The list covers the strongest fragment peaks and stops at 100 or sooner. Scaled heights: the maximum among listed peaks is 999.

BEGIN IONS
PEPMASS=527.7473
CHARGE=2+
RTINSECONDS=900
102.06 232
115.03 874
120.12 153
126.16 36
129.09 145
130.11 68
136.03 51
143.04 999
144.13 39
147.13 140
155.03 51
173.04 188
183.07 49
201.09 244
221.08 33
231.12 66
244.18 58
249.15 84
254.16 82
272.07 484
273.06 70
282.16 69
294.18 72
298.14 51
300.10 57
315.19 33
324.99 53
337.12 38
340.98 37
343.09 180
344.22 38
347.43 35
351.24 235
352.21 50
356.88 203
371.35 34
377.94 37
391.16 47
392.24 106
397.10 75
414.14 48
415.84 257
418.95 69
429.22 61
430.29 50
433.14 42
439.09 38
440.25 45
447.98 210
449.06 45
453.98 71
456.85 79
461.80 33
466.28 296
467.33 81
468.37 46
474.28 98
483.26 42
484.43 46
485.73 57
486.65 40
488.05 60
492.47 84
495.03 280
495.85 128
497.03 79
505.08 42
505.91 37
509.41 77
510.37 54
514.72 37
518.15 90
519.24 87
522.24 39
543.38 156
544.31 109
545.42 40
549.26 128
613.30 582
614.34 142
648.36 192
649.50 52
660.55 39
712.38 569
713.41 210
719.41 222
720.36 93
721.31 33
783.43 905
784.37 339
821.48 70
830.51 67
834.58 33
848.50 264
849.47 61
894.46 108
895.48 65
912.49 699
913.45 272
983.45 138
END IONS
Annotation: 147.13: y1; 294.18: y2; 351.24: y3; 466.28: y4; 613.30: y5; 712.38: y6; 356.88: y6 2+; 783.43: y7; 392.24: y7 2+; 912.49: y8; 983.45: y9; 492.47: y9 2+; 143.04: b2; 272.07: b3; 343.09: b4; 129.09: y1-H2O; 894.46: y8-H2O; 254.16: b3-H2O; 115.03: a2; 244.18: a3; 315.19: a4; 120.12: imm(F); 352.21: y3 isotope; 467.33: y4 isotope; 614.34: y5 isotope; 713.41: y6 isotope; 784.37: y7 isotope; 913.45: y8 isotope
Best hit: AAEAVM(ox)DGFK
Match probability: 0.99
Modifications: oxidation on M6
Calculated mass: 1053.4801 Da
Error: -0.0 ppm
Backbone bonds with an ion: 9 of 9
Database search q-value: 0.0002

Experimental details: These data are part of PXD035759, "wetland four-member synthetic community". Recorded for this sample: organism: Ruminiclostridium cellulolyticum + Desulfovibrio vulgaris + Methanospirillum hungatei + Methanosaeta concilii; strain: H10 + Hildenborough + JF-1 + GP6; material: cells (quad-culture cell pellet); medium: modified VM medium with 10 g/L cellulose. Cleaved with trypsin. Mass spectrometer LTQ Orbitrap Elite, fragmentation HCD. MS2 resolution: low (0.5 m/z tolerance).